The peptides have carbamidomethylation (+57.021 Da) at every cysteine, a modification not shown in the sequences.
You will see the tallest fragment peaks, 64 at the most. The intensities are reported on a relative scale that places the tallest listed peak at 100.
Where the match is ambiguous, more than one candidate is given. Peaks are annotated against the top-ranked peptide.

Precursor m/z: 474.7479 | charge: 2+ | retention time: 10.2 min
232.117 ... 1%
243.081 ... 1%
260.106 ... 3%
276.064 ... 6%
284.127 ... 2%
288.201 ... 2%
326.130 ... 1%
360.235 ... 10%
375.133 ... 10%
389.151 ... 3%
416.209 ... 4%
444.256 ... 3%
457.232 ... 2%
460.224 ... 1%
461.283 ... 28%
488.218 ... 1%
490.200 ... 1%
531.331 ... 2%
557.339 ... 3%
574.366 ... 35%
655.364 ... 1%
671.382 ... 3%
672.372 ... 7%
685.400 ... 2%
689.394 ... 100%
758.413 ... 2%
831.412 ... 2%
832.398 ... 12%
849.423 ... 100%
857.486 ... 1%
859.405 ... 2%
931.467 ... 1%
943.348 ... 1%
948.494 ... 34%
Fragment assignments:
360.235  y3
461.283  y4
574.366  y5
689.394  y6
849.423  y7
260.106  b2
375.133  b3
488.218  b4
444.256  y4-NH3
557.339  y5-NH3
671.382  y6-H2O
672.372  y6-NH3
831.412  y7-H2O
832.398  y7-NH3
416.209  y7-H2O++
460.224  a4
948.494  prec
276.064  internal CD
389.151  internal CDL
490.200  internal CDLT
Putative peptide: VCDLTGKR
Match confidence: secure
PTMs: only the fixed ones | Elemental formula: C38H69N13O13S | Theoretical neutral mass: 947.4859 Da | Error: -4.8 ppm | Share of listed intensity explained: 94% | Bond coverage: 5 of 7 | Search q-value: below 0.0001 | Taxon: Flavobacterium johnsoniae | Measured neutral mass: 947.481 Da | Residues the ladder does not order: G6-R8

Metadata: Source species: Flavobacterium johnsoniae. The proteins had been digested by trypsin. Acquisition instrument: timsTOF Pro.